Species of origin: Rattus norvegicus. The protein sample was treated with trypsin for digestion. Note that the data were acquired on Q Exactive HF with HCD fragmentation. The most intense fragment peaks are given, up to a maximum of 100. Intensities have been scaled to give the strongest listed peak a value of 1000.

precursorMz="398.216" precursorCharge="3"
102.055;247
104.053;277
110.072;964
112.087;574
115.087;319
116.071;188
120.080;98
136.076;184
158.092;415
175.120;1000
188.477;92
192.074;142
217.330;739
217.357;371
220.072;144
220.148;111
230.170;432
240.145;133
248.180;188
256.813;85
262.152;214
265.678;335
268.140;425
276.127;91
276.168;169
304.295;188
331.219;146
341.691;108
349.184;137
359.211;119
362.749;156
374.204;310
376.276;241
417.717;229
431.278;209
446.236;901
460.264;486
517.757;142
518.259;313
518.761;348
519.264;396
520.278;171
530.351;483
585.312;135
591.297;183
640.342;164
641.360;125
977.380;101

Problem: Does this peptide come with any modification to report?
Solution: Yes (a TMT 6/10/11-plex tag on the N-terminus).

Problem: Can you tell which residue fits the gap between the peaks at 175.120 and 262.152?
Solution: The distance between the peaks is 87.032, which fits the residue mass of serine (S), 87.032.

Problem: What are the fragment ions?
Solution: 175.120 is y1 +R, 262.152 is y2 +S, 349.184 is y3 +S, 446.236 is y4 +P, 417.717 is y7^2+ +TMR, 359.211 is b1 +[TMT6plex]-E, 460.264 is b2 +T, 591.297 is b3 +M, 374.204 is b4^2+ +R, 158.092 is y1-NH3, 585.312 is y5-NH3, 331.219 is a1, 102.055 is imm(E), 104.053 is imm(M), 112.087 is imm(R-NH3), 230.170 is whole tag

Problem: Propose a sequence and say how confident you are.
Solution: [TMT6plex]-ETMRPSSR [99%]

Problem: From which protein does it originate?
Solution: Euchromatic histone lysine methyltransferase 2 (Ehmt2, A0ABK0L391), residues 641 to 648.